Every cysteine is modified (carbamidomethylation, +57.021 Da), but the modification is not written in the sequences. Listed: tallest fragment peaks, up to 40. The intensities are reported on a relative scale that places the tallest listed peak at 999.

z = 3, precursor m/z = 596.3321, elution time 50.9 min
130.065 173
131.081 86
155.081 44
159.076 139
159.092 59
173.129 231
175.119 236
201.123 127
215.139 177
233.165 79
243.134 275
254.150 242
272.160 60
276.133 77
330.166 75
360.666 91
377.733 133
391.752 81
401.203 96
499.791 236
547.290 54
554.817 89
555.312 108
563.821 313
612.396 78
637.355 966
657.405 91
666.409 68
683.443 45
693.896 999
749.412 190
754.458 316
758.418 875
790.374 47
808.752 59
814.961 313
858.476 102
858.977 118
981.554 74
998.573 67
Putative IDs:
* ASLELFQSEVAPALRR	0.99
Monoisotopic mass: 1785.9737 Da
Organism: Frankia alni
Peak identities:
ion	m/z
y12^2	693.90
y11^2	637.36
y13^2	758.42
y10^2	563.82
y14^2	814.96
internal LE	243.13
b3-18	254.15
y9^2	499.79
y1	175.12
internal SL-28	173.13
y13-18^2	749.41
internal LE-28	215.14
b2	159.08
internal SL	201.12
y15^2 13C	858.98
y10-17^2	555.31
y15^2	858.48
b4	401.20
y10-18^2	554.82
a2	131.08
y7^2	391.75
y5	612.40
internal FQ	276.13
internal SLE	330.17
y9-17	981.55
y6-17	666.41
y9	998.57
b3	272.16

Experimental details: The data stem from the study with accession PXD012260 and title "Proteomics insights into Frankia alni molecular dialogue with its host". This sample is of Frankia alni ACN14a origin. Experimental condition: strain: ACN14a. For digestion, trypsin was used. Acquisition was done on Q Exactive.